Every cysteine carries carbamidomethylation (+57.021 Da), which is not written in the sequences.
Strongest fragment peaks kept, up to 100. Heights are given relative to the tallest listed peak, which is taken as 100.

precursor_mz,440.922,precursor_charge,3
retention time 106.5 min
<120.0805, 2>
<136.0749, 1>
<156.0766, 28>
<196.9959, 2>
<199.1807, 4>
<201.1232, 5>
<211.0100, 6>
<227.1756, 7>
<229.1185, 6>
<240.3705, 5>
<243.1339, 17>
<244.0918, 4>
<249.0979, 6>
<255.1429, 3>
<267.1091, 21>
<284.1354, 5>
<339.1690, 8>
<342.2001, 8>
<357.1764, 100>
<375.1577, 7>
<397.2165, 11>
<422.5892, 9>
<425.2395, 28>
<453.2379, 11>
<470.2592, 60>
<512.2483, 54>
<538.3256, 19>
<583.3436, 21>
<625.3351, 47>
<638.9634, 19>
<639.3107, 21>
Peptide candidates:
1) LENLLLLDLQH, probability 0.99
PTMs: none | Molecular formula: C60H101N15O18 | Calculated mass: 1319.7449 Da | Intensity explained: 77% | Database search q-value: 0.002 | From protein: Prolargin (PRELP, P51888) | Neutral mass: 1319.744 Da | Cleavage: one end was not made by the enzyme | Order not fixed by the main ion series: L1-E2
Annotation: 357.18 [b3]; 470.26 [b4]; 512.25 [y4]; 625.34 [y5]; 156.08 [y1]; 583.34 [b5]; 267.11 [y2-NH3]; 243.13 [b2]; 397.22 [y3]; 453.24 [b4-NH3]; 342.20 [LLD internal]; 339.17 [b3-H2O]; 227.18 [LL internal]; 229.12 [LD internal]; 284.14 [y2]; 201.12 [LD-CO internal]; 244.09 [EN internal]; 199.18 [LL-CO internal]

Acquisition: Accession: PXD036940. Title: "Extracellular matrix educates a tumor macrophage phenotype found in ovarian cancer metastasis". Sample origin: Homo sapiens. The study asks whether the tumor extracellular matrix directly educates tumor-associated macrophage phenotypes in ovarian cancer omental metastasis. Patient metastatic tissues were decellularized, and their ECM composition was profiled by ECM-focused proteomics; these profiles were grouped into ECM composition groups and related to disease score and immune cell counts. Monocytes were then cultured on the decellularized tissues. Recorded for this sample: clinical group: ovarian cancer metastasis; extract: ECM enrichment, urea solubilization, trypsin digest. Peptides were generated by digestion with trypsin. Measured on Q Exactive.